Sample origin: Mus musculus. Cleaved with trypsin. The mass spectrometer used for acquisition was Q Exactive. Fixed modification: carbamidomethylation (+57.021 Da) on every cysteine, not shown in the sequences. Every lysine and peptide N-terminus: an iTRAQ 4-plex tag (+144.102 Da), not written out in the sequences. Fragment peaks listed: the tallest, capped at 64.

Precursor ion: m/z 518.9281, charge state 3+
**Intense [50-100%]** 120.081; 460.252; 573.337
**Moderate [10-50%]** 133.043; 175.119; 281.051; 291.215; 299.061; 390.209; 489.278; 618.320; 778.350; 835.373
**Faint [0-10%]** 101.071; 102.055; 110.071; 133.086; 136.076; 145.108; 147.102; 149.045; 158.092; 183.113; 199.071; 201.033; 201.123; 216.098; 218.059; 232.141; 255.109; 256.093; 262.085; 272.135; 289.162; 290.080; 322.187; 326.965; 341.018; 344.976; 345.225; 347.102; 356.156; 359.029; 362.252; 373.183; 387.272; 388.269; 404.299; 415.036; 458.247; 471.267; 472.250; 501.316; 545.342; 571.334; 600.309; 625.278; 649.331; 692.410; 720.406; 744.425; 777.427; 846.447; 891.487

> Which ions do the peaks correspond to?
175.12: y(1) +R
289.16: y(2) +N
390.21: y(3) +T
489.28: y(4) +V
618.32: y(5) +E
778.35: y(6) +C
835.37: y(7) +G
232.14: b(1) +S
345.23: b(2) +L
460.25: b(3) +D
573.34: b(4) +L
720.41: b(5) +F
777.43: b(6) +G
158.09: y(1)-NH3
272.14: y(2)-NH3
373.18: y(3)-NH3
471.27: y(4)-H2O
472.25: y(4)-NH3
600.31: y(5)-H2O
545.34: a(4)
692.41: a(5)
183.11: int. VT-H2O
201.12: int. VT
216.10: int. TN
218.06: int. GC
262.09: int. CE-CO
290.08: int. CE
347.10: int. GCE
102.06: imm(E)
120.08: imm(F)
133.04: imm(C(cam))
145.11: tag ion

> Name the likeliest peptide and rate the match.
SLDLFGCEVTNR
ID confidence: 99%
Runners-up: none close

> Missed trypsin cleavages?
No.

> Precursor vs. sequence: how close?
The m/z should be 518.9283 in theory, so the error is -0.3 ppm.